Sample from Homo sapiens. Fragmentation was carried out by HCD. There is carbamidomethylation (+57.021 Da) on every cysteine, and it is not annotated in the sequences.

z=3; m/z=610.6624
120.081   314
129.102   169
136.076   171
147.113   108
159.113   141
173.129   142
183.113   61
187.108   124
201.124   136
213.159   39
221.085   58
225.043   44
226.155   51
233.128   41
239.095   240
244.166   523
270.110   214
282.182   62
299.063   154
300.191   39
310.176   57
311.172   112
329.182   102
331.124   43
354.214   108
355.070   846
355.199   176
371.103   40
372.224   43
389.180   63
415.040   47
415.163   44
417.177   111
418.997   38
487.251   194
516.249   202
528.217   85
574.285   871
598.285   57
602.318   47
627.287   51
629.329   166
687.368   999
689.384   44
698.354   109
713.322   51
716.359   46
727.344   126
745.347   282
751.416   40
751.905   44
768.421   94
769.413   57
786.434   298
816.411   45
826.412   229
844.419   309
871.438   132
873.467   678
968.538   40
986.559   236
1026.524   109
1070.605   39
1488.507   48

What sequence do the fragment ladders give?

A precursor at m/z 610.6624 with charge 3+ means a neutral mass of 1828.965 Da.

y ions read from the C-terminal end; the starting point is water plus a proton (19.018):
y1 147.113: +128.095 = K
y2 244.166: +97.053 = P
y3 372.224: +128.058 = Q
y4 487.251: +115.027 = D
y5 574.285: +87.034 = S
y6 687.368: +113.083 = L/I
y7 786.434: +99.066 = V
y8 873.467: +87.033 = S
y9 986.559: +113.092 = L/I
Remainder from the last y ion to MH+: 843.41 = a gap (residues unknown)

The b ladder begins at 1.007 (a proton) and is read from the N-terminus:
b2 201.124: +200.117 = maybe L/I + S, or T + V; order not shown
b3 329.182: +128.058 = Q
b ion 598.285: +269.103 = a gap (residues unknown)
b ion 745.347: +147.062 = F
b ion 844.419: +99.072 = V

Together the steps give (200.117 Da)Q(269.103 Da)FVLSVLSDQPK, with each open stretch written as its mass. Each L may be isoleucine.

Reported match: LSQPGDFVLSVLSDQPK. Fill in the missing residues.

The gap of 200.117 is LS, calculated 200.116.
The gap of 269.103 is PGD, calculated 269.101.
The whole peptide comes to 1828.957 Da, against 1828.965 measured.

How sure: almost certain
Peak assignments: {"120.08": "imm. F", "129.10": "y1-H2O", "147.11": "y1", "159.11": "SV-CO internal", "173.13": "a2", "183.11": "b2-H2O", "187.11": "SV internal", "201.12": "b2", "213.16": "VL internal", "226.16": "y2-H2O", "244.17": "y2", "270.11": "PGD internal", "282.18": "VLS-H2O internal", "300.19": "VLS internal", "311.17": "b3-H2O", "329.18": "b3", "331.12": "SDQ internal", "354.21": "y3-H2O", "355.20": "y3-NH3", "372.22": "y3", "417.18": "PGDF internal", "487.25": "y4", "516.25": "PGDFV internal", "574.29": "y5", "598.29": "b6", "629.33": "PGDFVL internal", "687.37": "y6", "727.34": "b7-H2O", "745.35": "b7", "768.42": "y7-H2O", "769.41": "y7-NH3", "786.43": "y7", "826.41": "b8-H2O", "844.42": "b8", "873.47": "y8", "968.54": "y9-H2O", "986.56": "y9", "1026.52": "b10-H2O"}